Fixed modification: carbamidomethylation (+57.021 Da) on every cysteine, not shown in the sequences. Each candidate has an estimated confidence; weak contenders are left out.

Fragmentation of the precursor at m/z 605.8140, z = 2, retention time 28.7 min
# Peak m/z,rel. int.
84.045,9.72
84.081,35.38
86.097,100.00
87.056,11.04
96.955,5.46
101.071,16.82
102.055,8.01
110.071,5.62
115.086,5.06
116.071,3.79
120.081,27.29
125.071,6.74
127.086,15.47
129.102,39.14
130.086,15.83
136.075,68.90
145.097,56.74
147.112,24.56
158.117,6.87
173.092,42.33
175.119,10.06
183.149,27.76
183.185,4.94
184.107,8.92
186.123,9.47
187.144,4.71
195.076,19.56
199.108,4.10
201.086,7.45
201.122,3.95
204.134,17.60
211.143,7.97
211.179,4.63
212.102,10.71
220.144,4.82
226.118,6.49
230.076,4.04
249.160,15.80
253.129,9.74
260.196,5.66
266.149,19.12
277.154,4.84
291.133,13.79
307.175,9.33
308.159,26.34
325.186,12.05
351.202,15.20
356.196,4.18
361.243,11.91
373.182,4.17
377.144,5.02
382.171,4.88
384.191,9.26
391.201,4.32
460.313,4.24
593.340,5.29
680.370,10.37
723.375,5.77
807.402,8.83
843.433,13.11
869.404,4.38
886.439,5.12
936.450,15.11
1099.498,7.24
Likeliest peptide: NPIYSNK[+43.0058]FGK
Assignment confidence: toss-up
Measured neutral mass: 1209.613 Da
What each peak is: 86.097 -> immonium L/I, 136.075 -> immonium Y, 129.102 -> y1-H2O, 84.081 -> immonium K-NH3, 183.149 -> internal PI-CO, 120.081 -> immonium F, 308.159 -> b3-NH3, 147.112 -> y1, 195.076 -> b2-NH3, 204.134 -> y2, 130.086 -> y1-NH3, 249.160 -> internal IY-CO, 351.202 -> y3, 325.186 -> b3, 87.056 -> a1, 212.102 -> b2, 186.123 -> y2-H2O, 307.175 -> b3-H2O, 184.107 -> a2, 211.143 -> internal PI, 723.375 -> y6, 886.439 -> y7, 277.154 -> internal IY, 373.182 -> internal SNK[+43.0058]

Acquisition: Digestion of the proteins employed trypsin. Precursors were fragmented using HCD.